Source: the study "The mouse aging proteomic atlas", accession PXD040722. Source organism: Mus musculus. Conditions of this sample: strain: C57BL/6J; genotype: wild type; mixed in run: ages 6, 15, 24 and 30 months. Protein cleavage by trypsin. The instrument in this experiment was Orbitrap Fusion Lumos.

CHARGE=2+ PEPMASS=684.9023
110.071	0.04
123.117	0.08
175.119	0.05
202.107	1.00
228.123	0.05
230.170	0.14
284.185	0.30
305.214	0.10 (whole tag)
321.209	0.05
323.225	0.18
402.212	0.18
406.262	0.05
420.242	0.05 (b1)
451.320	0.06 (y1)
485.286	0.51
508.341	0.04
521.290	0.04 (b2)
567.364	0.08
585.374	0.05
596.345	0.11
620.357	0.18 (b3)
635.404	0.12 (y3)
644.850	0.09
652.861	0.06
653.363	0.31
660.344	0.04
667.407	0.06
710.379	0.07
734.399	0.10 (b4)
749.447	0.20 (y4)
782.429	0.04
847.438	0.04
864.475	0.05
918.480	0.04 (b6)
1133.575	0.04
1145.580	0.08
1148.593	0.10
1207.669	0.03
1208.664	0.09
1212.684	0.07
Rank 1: [TMTpro]-DTVNPSK[TMTpro], 80%
Precursor neutral mass: 1367.790 Da